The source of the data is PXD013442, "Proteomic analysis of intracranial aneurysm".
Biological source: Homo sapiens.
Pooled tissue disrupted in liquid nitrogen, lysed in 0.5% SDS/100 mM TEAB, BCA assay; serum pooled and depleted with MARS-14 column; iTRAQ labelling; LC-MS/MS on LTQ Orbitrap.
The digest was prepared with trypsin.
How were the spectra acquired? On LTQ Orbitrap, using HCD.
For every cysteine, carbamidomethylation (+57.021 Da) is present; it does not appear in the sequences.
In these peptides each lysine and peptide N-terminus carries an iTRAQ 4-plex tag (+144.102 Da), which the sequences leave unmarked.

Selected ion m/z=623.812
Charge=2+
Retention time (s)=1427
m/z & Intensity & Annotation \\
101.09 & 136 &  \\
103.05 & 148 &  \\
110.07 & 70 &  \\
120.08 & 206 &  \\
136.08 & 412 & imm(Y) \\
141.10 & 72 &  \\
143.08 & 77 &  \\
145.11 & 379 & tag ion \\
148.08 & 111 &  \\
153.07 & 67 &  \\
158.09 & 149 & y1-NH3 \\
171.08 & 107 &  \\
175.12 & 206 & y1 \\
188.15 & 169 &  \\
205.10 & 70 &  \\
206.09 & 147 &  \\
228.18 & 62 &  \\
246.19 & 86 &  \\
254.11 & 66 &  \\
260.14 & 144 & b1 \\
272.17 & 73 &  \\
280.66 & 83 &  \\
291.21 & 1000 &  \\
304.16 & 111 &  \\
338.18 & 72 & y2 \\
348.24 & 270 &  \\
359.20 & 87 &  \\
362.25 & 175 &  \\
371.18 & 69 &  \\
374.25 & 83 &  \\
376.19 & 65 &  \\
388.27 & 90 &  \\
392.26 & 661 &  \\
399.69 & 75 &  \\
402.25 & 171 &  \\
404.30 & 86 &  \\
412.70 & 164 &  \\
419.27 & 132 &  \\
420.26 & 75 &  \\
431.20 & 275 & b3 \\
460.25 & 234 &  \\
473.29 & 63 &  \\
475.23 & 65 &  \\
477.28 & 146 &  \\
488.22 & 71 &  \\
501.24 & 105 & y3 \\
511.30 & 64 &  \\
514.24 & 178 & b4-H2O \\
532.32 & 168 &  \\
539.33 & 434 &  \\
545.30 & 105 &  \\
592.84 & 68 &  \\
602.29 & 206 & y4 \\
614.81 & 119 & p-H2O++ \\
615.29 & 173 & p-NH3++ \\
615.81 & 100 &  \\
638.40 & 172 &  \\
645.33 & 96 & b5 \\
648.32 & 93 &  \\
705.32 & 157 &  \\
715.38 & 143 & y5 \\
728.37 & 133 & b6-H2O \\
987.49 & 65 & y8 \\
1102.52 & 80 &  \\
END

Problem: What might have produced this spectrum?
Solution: DGNTLTYYR
Probability correct: 99%
Other possibilities: none close

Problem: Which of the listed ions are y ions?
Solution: y1, y2, y3, y4, y5 and y8.

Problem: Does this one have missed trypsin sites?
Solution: Zero missed sites.

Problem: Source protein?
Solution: Complement component C9 (C9, P02748), residues 186 to 194.

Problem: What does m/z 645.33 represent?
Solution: m/z 645.33 represents b5, namely the first 5 residues (DGNTL), charge 1+.